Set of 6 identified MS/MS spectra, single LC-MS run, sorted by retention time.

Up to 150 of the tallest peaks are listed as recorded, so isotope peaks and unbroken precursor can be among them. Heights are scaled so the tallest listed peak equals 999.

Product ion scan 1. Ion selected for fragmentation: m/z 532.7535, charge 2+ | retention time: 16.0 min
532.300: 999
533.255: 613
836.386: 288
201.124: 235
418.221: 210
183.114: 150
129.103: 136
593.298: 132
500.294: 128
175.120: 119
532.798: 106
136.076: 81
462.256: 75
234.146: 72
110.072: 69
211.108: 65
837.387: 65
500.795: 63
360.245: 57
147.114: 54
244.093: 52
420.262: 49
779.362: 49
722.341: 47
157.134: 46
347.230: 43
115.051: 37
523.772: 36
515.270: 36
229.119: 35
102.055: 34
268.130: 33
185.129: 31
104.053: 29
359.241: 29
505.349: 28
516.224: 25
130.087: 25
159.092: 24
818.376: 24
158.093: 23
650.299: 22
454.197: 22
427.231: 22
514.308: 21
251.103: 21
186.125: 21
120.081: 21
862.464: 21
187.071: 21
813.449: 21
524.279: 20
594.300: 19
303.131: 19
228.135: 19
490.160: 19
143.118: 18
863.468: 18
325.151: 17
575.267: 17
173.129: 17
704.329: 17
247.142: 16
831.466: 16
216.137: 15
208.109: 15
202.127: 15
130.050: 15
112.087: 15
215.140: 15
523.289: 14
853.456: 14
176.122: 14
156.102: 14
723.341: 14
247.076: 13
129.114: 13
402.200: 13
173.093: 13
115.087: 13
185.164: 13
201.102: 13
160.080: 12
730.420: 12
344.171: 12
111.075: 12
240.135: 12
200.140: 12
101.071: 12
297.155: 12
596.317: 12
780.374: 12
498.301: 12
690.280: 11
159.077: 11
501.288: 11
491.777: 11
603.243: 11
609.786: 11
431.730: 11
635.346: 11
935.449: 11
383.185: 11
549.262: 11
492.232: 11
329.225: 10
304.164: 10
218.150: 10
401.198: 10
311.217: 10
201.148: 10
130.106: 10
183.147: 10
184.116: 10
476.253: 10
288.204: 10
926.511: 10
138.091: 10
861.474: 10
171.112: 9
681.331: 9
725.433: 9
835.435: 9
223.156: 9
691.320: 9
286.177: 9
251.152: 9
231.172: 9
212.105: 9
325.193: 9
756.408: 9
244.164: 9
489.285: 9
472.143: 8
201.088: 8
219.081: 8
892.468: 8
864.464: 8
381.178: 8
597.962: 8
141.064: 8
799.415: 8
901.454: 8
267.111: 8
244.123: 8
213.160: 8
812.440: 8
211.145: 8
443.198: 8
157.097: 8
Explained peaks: y1 +K at 147.11, y2 +S at 234.15, y3 +L at 347.23, y4 +D at 462.26, y5 +M at 593.30, y5 2+ at 297.16, y6 +E at 722.34, y7 +G at 779.36, y8 +G at 836.39, y9 +V at 935.45, b2 +EV at 229.12, b6 at 603.24, y1-H2O at 129.10, y1-NH3 at 130.09, y2-H2O at 216.14, y6-H2O at 704.33, y7-H2O 2+ at 381.18, y8-H2O at 818.38, b2-H2O at 211.11, b3-H2O at 268.13, b4-H2O at 325.15, b5-H2O at 454.20, a1 at 102.06, a2 at 201.12, internal GGE at 244.09, immonium M at 104.05, a2 isotope at 202.13, y5 isotope at 594.30, y6 isotope at 723.34, y8 isotope at 837.39
Suggested sequence: EVGGEMDLSK
Reliability: secure
Close rivals: none
Calculated mass: 1063.4856 Da
Mass error: +6.4 ppm
Intensity explained: 28%
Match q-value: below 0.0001
Protein: Phosphoenolpyruvate synthase (DVU_1833, Q72B07)
Order taken from the database: none

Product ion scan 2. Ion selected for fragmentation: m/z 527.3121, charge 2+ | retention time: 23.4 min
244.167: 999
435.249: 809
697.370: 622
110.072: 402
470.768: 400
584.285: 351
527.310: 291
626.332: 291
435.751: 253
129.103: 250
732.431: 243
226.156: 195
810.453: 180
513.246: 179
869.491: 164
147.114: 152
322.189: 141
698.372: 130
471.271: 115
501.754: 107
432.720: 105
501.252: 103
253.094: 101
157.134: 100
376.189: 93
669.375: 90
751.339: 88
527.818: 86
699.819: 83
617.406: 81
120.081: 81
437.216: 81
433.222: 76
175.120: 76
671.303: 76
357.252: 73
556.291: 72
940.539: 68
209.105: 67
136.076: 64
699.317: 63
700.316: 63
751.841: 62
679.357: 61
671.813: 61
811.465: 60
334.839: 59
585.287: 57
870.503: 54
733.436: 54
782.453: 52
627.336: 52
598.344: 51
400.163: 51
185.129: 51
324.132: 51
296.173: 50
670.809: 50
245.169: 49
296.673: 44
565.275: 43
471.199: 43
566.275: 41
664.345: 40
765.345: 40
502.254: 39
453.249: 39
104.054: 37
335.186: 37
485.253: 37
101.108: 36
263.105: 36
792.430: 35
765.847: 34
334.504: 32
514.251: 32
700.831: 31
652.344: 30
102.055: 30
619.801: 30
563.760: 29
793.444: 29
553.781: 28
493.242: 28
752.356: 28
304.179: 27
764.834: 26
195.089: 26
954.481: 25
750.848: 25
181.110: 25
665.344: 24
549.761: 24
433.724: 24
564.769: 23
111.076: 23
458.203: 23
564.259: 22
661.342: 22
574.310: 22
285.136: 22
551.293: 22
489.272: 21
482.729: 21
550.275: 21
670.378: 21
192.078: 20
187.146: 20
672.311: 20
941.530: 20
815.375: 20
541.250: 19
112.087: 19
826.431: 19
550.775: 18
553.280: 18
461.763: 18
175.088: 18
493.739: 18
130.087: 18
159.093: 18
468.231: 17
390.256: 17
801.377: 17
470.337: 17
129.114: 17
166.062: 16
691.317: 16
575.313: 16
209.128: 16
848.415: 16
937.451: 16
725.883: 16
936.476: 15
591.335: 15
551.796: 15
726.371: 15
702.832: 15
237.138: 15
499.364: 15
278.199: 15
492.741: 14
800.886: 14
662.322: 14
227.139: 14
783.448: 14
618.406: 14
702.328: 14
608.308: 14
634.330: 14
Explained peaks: y1 +K at 147.11, y2 +P at 244.17, y3 +L at 357.25, y4 +L at 470.34, y5 +F at 617.41, y6 +D at 732.43, y7 +H at 869.49, y7 2+ at 435.25, y8 2+ +A at 470.77, b2 +IA at 185.13, b3 +H at 322.19, b4 +D at 437.22, b5 +F at 584.29, b6 +L at 697.37, b7 +L at 810.45, y1-H2O at 129.10, y1-NH3 at 130.09, y2-H2O at 226.16, y2-NH3 at 227.14, y8-H2O 2+ at 461.76, b3-H2O at 304.18, b6-H2O at 679.36, a2 at 157.13, a5 at 556.29, a6 at 669.38, precursor 2+ at 527.31, internal AH-CO at 181.11, internal AH at 209.11, internal HD at 253.09, internal DF at 263.11, internal AHD at 324.13, internal DFL at 376.19, internal HDF at 400.16, internal AHDF at 471.20, internal DFLL at 489.27, internal HDFL at 513.25, immonium K at 101.11, immonium H at 110.07, immonium F at 120.08, immonium H isotope at 111.08, y2 isotope at 245.17, y7 2+ isotope at 435.75, y8 2+ isotope at 471.27, internal HDFL isotope at 514.25, b5 isotope at 585.29, y5 isotope at 618.41, a6 isotope at 670.38, b6 isotope at 698.37, y6 isotope at 733.44
Suggested sequence: IAHDFLLPK
Reliability: secure
Close rivals: none
Calculated mass: 1052.6019 Da
Mass error: +7.4 ppm
Intensity explained: 67%
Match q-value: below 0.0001
Protein: Lon protease (lon, Q72CE6)
Order taken from the database: none

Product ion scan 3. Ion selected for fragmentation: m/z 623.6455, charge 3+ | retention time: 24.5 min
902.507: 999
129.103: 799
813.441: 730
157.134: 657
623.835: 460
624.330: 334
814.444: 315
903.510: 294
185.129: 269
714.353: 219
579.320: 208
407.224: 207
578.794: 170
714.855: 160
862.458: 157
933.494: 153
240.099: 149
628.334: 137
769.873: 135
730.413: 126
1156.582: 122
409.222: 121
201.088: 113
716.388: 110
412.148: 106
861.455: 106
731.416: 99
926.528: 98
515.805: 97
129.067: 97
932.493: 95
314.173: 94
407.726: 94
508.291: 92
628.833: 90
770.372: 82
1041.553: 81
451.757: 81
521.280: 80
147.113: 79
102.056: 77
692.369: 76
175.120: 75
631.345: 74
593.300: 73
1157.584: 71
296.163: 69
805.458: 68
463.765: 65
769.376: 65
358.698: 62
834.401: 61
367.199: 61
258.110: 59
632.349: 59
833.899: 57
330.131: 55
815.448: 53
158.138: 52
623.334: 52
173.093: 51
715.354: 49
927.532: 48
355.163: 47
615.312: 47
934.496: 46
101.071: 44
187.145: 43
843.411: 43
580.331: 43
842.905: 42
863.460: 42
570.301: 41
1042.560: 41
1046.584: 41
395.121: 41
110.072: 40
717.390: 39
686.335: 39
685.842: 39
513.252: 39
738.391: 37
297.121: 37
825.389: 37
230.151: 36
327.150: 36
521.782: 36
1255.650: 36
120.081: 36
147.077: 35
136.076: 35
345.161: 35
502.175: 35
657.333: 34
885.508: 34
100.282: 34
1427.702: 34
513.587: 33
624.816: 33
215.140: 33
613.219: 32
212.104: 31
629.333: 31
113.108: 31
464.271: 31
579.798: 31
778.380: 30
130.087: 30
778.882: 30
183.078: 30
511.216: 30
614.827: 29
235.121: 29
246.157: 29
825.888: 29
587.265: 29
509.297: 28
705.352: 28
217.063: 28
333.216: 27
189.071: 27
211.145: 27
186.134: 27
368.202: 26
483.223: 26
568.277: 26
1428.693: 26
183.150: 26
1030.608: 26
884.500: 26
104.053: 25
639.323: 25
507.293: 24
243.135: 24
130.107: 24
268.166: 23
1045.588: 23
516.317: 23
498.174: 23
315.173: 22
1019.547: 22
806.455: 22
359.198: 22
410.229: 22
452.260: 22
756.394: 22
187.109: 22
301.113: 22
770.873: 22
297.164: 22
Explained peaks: y1 +R at 175.12, y2 +A at 246.16, y3 +Y at 409.22, y4 +V at 508.29, y6 +HA at 716.39, y6 2+ at 358.70, y7 +P at 813.44, y7 2+ at 407.22, y8 +L at 926.53, y8 2+ at 463.77, y9 +D at 1041.55, y9 2+ at 521.28, y10 +D at 1156.58, y10 2+ at 578.79, y11 +V at 1255.65, y11 2+ at 628.33, y12 2+ +D at 685.84, y13 +G at 1427.70, y13 2+ at 714.35, y14 2+ +Q at 778.38, y15 2+ +E at 842.91, b2 +AI at 185.13, b3 +E at 314.17, y13-H2O 2+ at 705.35, y14-H2O 2+ at 769.38, y14-NH3 2+ at 769.87, y15-H2O 2+ at 833.90, b3-H2O at 296.16, a2 at 157.13, internal LP-CO at 183.15, internal LP at 211.15, internal IE-CO at 215.14, internal PH at 235.12, internal EQ-H2O at 240.10, internal IE at 243.14, internal EQ at 258.11, internal DVD at 330.13, immonium Q at 101.07, immonium E at 102.06, immonium H at 110.07, immonium Y at 136.08, a2 isotope at 158.14, b2 isotope at 186.13, b3-H2O isotope at 297.16, b3 isotope at 315.17, y6 2+ isotope at 359.20, y7 2+ isotope at 407.73, y3 isotope at 410.23, y8 2+ isotope at 464.27, y4 isotope at 509.30, y9 2+ isotope at 521.78, y11 2+ isotope at 628.83, y11 2+ 2nd isotope at 629.33, y13 2+ isotope at 714.86, y13 2+ 2nd isotope at 715.35, y6 isotope at 717.39, y14-NH3 2+ isotope at 770.37, y14-NH3 2+ 2nd isotope at 770.87, y14 2+ isotope at 778.88, y7 isotope at 814.44, y7 2nd isotope at 815.45, y15-H2O 2+ isotope at 834.40, y15 2+ isotope at 843.41, y8 isotope at 927.53, y9 isotope at 1042.56, y10 isotope at 1157.58, y13 isotope at 1428.69
Suggested sequence: AIEQGDVDDLPHAVYAR
Reliability: secure
Close rivals: none
Calculated mass: 1867.9064 Da
Mass error: +4.4 ppm
Intensity explained: 47%
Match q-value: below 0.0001
Protein: Cytoskeleton protein RodZ-like C-terminal domain-containing protein (DVU_1900, Q72AU0)
Order taken from the database: A1-I2, H12-A13
Likely co-fragmented peptide: EALAMVNEQLK, 2+, precursor 623.33. Ions: y1 at 147.11, b2 at 201.09, y5 at 631.35, y6 at 730.41, y7 at 861.46, y8 at 932.49

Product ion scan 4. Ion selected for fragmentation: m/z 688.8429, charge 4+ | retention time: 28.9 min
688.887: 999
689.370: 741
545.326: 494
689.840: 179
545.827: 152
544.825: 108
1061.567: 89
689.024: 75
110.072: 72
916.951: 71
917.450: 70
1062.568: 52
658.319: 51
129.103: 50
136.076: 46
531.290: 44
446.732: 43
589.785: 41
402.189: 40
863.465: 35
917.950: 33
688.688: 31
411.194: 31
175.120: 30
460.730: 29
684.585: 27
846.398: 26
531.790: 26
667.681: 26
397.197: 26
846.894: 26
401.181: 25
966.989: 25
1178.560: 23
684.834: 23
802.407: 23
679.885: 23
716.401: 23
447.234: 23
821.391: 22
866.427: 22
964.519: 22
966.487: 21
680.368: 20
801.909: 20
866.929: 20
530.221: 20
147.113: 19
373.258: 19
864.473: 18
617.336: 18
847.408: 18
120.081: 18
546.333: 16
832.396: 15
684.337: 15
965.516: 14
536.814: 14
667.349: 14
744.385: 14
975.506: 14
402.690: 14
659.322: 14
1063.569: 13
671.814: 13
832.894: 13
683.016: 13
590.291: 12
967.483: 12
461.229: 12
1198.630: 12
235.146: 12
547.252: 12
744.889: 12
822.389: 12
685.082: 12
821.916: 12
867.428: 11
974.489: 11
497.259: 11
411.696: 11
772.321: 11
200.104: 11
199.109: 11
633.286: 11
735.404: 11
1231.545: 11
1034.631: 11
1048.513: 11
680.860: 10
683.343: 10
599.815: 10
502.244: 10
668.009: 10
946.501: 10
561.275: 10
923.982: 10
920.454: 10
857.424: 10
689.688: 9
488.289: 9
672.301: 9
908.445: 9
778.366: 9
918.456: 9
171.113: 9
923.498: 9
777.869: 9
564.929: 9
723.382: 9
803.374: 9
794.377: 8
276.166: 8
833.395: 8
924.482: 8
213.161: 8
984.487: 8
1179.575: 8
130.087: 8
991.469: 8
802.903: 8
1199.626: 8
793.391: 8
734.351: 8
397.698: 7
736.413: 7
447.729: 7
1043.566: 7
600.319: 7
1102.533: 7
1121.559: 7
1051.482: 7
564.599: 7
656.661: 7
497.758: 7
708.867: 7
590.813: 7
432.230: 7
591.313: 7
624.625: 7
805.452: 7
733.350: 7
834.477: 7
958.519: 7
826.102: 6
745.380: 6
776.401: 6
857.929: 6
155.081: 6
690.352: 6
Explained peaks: y1 +R at 175.12, y3 +VV at 373.26, y4 +D at 488.29, y5 +E at 617.34, y6 +V at 716.40, y7 +F at 863.47, y7 2+ at 432.23, y8 +T at 964.52, y9 +P at 1061.57, y9 2+ at 531.29, y10 +H at 1198.63, y10 2+ at 599.82, y12 2+ +FA at 708.87, y13 2+ +A at 744.39, y14 2+ +D at 801.91, y15 2+ +E at 866.43, y16 2+ +T at 916.95, y17 2+ +V at 966.49, b3 +RED at 401.18, b4 +E at 530.22, b5 +K at 658.32, b6 +Y at 821.39, b6 2+ at 411.19, b7 +V at 920.45, b7 2+ at 460.73, b10 2+ +TED at 633.29, b13 2+ +AFA at 777.87, b14 2+ +H at 846.40, b14 3+ at 564.60, y8-H2O at 946.50, y9-H2O at 1043.57, y10-H2O 2+ at 590.81, y14-NH3 2+ at 793.39, y15-H2O 2+ at 857.42, y16-NH3 2+ at 908.45, b6-H2O at 803.37, b6-H2O 2+ at 402.19, b8-H2O 2+ at 502.24, b12-H2O 2+ at 733.35, b21-NH3 2+ at 1231.55, precursor-H2O 4+ at 684.34, precursor-NH3 4+ at 684.59, internal PT-CO at 171.11, internal PT at 199.11, immonium H at 110.07, immonium F at 120.08, immonium Y at 136.08, b6-H2O 2+ isotope at 402.69, b6 2+ isotope at 411.70, b7 2+ isotope at 461.23, y9 2+ isotope at 531.79, b14 3+ isotope at 564.93, y10-H2O 2+ isotope at 591.31, y10 2+ isotope at 600.32, b5 isotope at 659.32, precursor-NH3 4+ isotope at 684.83, precursor-NH3 4+ 2nd isotope at 685.08, y13 2+ isotope at 744.89, b13 2+ isotope at 778.37, y14 2+ isotope at 802.41, y14 2+ 2nd isotope at 802.90, b6 isotope at 822.39, b14 2+ isotope at 846.89, y15-H2O 2+ isotope at 857.93, y7 isotope at 864.47, y15 2+ isotope at 866.93, y15 2+ 2nd isotope at 867.43, y16 2+ isotope at 917.45, y16 2+ 2nd isotope at 917.95, y16 2+ 3rd isotope at 918.46, y8 isotope at 965.52, y17 2+ isotope at 966.99, y17 2+ 2nd isotope at 967.48, y9 isotope at 1062.57, y9 2nd isotope at 1063.57, y10 isotope at 1199.63
Suggested sequence: REDEKYVTEDAFAHPTFVEDVVR
Reliability: secure
Close rivals: none
Calculated mass: 2751.3140 Da
Mass error: +10.3 ppm
Intensity explained: 30%
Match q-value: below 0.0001
Protein: GTP cyclohydrolase FolE2 (folE2, Q727G3)
Order taken from the database: R1-D3, F12-A13

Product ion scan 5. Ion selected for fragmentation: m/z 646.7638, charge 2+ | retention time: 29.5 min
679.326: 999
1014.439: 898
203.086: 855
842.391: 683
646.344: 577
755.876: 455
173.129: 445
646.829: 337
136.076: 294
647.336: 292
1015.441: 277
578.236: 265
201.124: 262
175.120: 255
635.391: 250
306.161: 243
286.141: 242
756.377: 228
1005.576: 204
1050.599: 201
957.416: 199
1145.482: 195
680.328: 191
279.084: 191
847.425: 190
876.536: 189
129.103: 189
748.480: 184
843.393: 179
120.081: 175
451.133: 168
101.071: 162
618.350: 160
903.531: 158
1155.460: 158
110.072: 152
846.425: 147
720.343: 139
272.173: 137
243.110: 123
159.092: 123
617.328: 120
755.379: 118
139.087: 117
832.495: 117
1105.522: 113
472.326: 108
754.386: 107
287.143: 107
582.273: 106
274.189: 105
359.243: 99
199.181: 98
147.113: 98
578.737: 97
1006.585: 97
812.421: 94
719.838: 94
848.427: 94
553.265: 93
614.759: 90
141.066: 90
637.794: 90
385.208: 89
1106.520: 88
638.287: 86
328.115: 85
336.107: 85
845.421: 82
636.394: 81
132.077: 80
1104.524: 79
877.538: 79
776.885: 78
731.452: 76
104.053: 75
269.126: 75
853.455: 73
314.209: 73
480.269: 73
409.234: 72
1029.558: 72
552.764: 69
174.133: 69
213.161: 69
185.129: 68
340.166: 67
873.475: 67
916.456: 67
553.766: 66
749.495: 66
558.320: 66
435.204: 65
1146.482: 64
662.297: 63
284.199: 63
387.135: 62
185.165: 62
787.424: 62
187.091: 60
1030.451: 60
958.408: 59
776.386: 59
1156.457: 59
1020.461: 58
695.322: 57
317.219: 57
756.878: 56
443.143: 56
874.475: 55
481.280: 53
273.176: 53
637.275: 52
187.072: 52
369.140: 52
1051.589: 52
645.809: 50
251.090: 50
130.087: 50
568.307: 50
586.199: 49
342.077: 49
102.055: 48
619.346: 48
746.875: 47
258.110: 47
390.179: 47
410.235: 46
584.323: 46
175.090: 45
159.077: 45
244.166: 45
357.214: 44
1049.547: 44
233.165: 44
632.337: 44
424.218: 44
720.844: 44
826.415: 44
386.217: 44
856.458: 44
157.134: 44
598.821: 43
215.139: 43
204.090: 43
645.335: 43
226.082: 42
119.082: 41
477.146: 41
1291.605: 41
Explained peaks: y1 +R at 175.12, y2 +M at 306.16, y3 +E at 435.20, y4 +F at 582.27, y5 +P at 679.33, y5 2+ at 340.17, y6 +Y at 842.39, y7 +D at 957.42, y8 +G at 1014.44, y9 +M at 1145.48, b2 +M(+15.99)M at 279.08, b3 +G at 336.11, b4 +D at 451.13, y5-NH3 at 662.30, b4-CH4SO at 387.14, a2 at 251.09, precursor-CH4SO 2+ at 614.76, immonium E at 102.06, immonium M at 104.05, immonium F at 120.08, immonium Y at 136.08, y5 isotope at 680.33, y6 isotope at 843.39, y8 isotope at 1015.44, y9 isotope at 1146.48
Suggested sequence: M(+15.99)MGDYPFEMR
Reliability: probable
Close rivals: MM(+15.99)GDYPFEMR - outside chance
Calculated mass: 1291.5036 Da
Mass error: +7.3 ppm
Intensity explained: 30%
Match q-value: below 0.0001
Protein: Glycolate oxidase iron-sulfur subunit (DVU_3028, Q726S8)
Order taken from the database: none
Likely co-fragmented peptide: ADVVLFWGSNPMHAHPR, 3+, precursor 645.32. Ions: b2 at 187.07, y2 at 272.17, b3 at 286.14, b4 at 385.21, y3 at 409.23, y4 at 480.27, y5 at 617.33, y7 at 845.42

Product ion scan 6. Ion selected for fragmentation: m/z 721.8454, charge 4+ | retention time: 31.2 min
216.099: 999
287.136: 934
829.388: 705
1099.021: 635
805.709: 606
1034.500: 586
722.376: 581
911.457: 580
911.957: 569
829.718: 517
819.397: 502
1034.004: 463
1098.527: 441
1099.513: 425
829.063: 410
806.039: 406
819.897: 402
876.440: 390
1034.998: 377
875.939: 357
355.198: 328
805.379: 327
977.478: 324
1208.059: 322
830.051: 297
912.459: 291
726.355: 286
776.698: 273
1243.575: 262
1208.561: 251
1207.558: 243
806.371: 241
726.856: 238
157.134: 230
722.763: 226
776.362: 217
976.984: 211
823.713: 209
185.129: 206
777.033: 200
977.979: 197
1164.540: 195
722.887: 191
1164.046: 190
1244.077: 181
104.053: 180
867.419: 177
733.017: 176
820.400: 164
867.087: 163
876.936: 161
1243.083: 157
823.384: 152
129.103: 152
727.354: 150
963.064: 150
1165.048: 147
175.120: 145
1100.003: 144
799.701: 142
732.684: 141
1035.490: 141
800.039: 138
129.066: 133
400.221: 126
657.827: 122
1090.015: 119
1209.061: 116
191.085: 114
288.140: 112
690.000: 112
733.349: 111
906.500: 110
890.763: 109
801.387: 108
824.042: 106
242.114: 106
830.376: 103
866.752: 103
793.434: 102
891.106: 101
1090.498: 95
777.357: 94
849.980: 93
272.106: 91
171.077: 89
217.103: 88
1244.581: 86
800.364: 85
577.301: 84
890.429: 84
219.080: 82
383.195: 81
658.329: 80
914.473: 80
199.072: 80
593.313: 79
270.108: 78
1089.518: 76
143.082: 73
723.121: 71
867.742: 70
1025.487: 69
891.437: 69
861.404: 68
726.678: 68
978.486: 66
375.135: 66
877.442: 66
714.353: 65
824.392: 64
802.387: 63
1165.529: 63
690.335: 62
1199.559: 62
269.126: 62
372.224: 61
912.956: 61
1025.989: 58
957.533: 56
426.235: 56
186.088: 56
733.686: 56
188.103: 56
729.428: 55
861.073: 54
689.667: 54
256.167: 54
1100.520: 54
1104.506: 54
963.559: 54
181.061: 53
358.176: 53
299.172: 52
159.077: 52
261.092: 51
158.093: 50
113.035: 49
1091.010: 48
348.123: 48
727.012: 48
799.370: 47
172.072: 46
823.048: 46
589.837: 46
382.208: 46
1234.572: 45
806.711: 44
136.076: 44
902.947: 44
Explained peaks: y1 +R at 175.12, y5 at 577.30, y6 +H at 714.35, y7 +S at 801.39, y8 +I at 914.47, y10 2+ +RD at 593.31, y11 2+ +E at 657.83, y12 2+ +H at 726.36, y13 2+ +W at 819.40, y14 2+ +L at 875.94, y15 2+ +A at 911.46, y16 2+ +M at 976.98, y17 2+ +N at 1034.00, y17 3+ at 689.67, y18 2+ +E at 1098.53, y18 3+ at 732.68, y19 2+ +M at 1164.05, y19 3+ at 776.36, y20 2+ +S at 1207.56, y20 3+ at 805.38, y21 2+ +A at 1243.08, y21 3+ at 829.06, y22 3+ +L at 866.75, y23 3+ +A at 890.43, b2 +TN at 216.10, b3 +A at 287.14, b4 +L at 400.22, b23 3+ at 861.07, y1-NH3 at 158.09, y15-NH3 2+ at 902.95, y17-NH3 2+ at 1025.49, y18-H2O 2+ at 1089.52, y18-NH3 2+ at 1090.02, y21-NH3 2+ at 1234.57, b2-NH3 at 199.07, b3-H2O at 269.13, b3-NH3 at 270.11, b4-H2O at 382.21, b4-NH3 at 383.20, a2 at 188.10, a4 at 372.22, internal AL-CO at 157.13, internal AS at 159.08, internal AL at 185.13, internal NA at 186.09, internal SM-CO at 191.09, internal SM at 219.08, internal ALA at 256.17, internal ME at 261.09, internal NAL at 299.17, internal SME at 348.12, internal MEN at 375.14, immonium M at 104.05, b2 isotope at 217.10, b3 isotope at 288.14, y11 2+ isotope at 658.33, y17 3+ isotope at 690.00, y17 3+ 2nd isotope at 690.34, y12 2+ isotope at 726.86, y12 2+ 2nd isotope at 727.35, y18 3+ isotope at 733.02, y18 3+ 2nd isotope at 733.35, y18 3+ 3rd isotope at 733.69, y19 3+ isotope at 776.70, y19 3+ 2nd isotope at 777.03, y7 isotope at 802.39, y20 3+ isotope at 805.71, y20 3+ 2nd isotope at 806.04, y20 3+ 3rd isotope at 806.37, y13 2+ isotope at 819.90, y13 2+ 2nd isotope at 820.40, b23 3+ isotope at 861.40, y22 3+ isotope at 867.09, y22 3+ 2nd isotope at 867.42, y14 2+ isotope at 876.44, y14 2+ 2nd isotope at 876.94, y14 2+ 3rd isotope at 877.44, y23 3+ isotope at 890.76, y15 2+ isotope at 911.96, y15 2+ 2nd isotope at 912.46, y15 2+ 3rd isotope at 912.96, y16 2+ isotope at 977.48, y16 2+ 2nd isotope at 977.98, y16 2+ 3rd isotope at 978.49, y17-NH3 2+ isotope at 1025.99, y17 2+ isotope at 1034.50, y17 2+ 2nd isotope at 1035.00, y18 2+ isotope at 1099.02, y18 2+ 2nd isotope at 1099.51, y19 2+ isotope at 1164.54, y19 2+ 2nd isotope at 1165.05, y20 2+ isotope at 1208.06, y20 2+ 2nd isotope at 1208.56, y20 2+ 3rd isotope at 1209.06, y21 2+ isotope at 1243.58, y21 2+ 2nd isotope at 1244.08, y21 2+ 3rd isotope at 1244.58
Suggested sequence: TNALASMENMALWHERDISHSSVER
Reliability: secure
Close rivals: none
Calculated mass: 2883.3392 Da
Mass error: +4.6 ppm
Intensity explained: 74%
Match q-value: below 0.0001
Protein: Adenylosuccinate lyase (purB, Q727B3)
Order taken from the database: T1-N2, R16-D17, S21-V23

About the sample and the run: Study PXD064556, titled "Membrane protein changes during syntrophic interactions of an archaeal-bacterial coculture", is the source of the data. Species listed for the study: Nitratidesulfovibrio vulgaris str. Hildenborough and Methanococcus maripaludis S2. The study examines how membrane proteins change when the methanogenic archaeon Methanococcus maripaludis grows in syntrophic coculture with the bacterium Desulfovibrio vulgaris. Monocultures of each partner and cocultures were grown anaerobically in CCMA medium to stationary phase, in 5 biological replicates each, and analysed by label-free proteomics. Sample details: material: whole cells; medium: CCMA medium, anaerobic, 37 °C; time: stationary phase. Digestion: trypsin. Peptides were fragmented with HCD and the spectra were recorded on Orbitrap Exploris 480.